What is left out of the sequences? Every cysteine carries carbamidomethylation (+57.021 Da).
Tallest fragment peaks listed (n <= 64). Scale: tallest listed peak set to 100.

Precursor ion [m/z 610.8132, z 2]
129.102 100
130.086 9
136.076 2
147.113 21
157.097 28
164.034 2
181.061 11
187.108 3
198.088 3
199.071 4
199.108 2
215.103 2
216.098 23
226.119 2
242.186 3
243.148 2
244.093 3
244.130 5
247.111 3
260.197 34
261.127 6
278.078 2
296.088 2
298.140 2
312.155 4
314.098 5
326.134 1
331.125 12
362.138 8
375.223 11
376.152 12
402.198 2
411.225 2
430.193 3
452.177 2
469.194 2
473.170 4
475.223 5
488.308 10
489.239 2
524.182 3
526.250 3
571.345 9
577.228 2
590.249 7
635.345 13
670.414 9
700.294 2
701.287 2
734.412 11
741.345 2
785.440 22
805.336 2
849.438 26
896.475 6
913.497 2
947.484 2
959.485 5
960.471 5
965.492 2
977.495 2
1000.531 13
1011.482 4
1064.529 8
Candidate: GVSQDVM[Oxidation]LDIK [99%]
Chemical formula: C51H89N13O19S; Calculated mass: 1219.6118 Da; Matched intensity: 83%; Backbone bonds with an ion: 9 of 10; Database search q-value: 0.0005; Protein match: Transmembrane emp24 domain-containing protein bai isoform X1 (LOC118275425, A0A9R0EUH0); Species: Spodoptera frugiperda; Stretches of unproven order: G1-V2
Fragment matches: 129.102 a2; 260.197 y2; 157.097 b2; 849.438 y7; 216.098 SQ internal; 785.440 y7-CH4SO; 147.113 y1; 635.345 y5; 1000.531 y9-CH4SO; 331.125 SQD internal; 376.152 M[Oxidation]LD internal; 734.412 y6; 375.223 y3; 488.308 y4; 130.086 y1-NH3; 571.345 y5-CH4SO; 670.414 y6-CH4SO; 1064.529 y9; 362.138 DVM[Oxidation] internal; 261.127 M[Oxidation]L internal; 959.485 y8-H2O; 960.471 y8-NH3; 475.223 DVM[Oxidation]L internal; 244.130 b3; 430.193 VSQD internal; 247.111 VM[Oxidation] internal; 198.088 SQ-H2O internal; 244.093 QD internal; 242.186 y2-H2O; 187.108 VS internal; 226.119 b3-H2O; 913.497 y8-CH4SO; 977.495 y8; 215.103 DV internal; 489.239 M[Oxidation]LDI internal

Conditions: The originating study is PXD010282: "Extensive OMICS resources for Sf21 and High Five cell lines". Organisms in this study: Spodoptera frugiperda and Trichoplusia ni. Enzyme: trypsin. The software merged each recognised isotope cluster into one peak at charge 1.